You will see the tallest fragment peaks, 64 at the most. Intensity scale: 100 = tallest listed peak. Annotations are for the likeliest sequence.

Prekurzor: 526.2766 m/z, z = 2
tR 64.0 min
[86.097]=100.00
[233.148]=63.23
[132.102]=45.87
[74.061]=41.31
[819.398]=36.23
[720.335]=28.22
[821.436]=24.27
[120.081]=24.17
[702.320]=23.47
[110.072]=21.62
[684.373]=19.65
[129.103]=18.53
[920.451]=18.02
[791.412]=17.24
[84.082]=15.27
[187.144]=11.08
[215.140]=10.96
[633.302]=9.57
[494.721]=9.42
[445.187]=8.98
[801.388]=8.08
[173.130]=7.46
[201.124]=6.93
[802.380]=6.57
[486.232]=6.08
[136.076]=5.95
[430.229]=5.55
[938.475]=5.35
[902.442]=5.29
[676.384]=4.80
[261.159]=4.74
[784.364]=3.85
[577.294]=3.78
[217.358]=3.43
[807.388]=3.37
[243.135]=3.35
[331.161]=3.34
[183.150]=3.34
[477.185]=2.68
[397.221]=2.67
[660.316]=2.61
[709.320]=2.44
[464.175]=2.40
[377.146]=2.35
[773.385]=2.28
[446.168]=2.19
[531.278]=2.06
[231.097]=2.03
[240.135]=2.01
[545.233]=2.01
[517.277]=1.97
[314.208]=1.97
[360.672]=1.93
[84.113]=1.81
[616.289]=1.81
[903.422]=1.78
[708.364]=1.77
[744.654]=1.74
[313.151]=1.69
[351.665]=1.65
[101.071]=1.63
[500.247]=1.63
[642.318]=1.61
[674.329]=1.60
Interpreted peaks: immonium T = 74.061, immonium K-NH3 = 84.082, immonium L/I = 86.097, immonium Q = 101.071, immonium F = 120.081, y1+ = 132.102, internal VT-CO = 173.130, internal VT = 201.124, y2-H2O+ = 215.140, y2+ = 233.148, b2-NH3+ = 240.135, y3-H2O+ = 314.208, b6-H2O++ = 351.665, b6++ = 360.672, internal NDF = 377.146, b4+ = 486.232, parent-H2O++ = 517.277, b5+ = 633.302, b6-H2O+ = 702.320, b6+ = 720.335, a7+ = 791.412, b7-H2O+ = 801.388, b7-NH3+ = 802.380, b7+ = 819.398, b8-H2O+ = 902.442, b8-NH3+ = 903.422, b8+ = 920.451
Call: KQNDFSVTL (near certain)
Modifications: none; Molecular formula: C46H74N12O16; Cleavages seen: 5 of 8; Source protein: DNA polymerase zeta catalytic subunit (REV3L, O60673); Location: 310-318; Neutral mass: 1050.539 Da; Stretches of unproven order: K1-D4

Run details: Source organism: Homo sapiens. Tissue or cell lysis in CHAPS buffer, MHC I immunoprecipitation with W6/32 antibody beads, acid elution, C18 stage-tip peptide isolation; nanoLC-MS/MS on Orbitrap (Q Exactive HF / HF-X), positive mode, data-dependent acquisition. Sample details: extract: MHC class I immunoprecipitated peptides. Digestion protocol: none (no protease).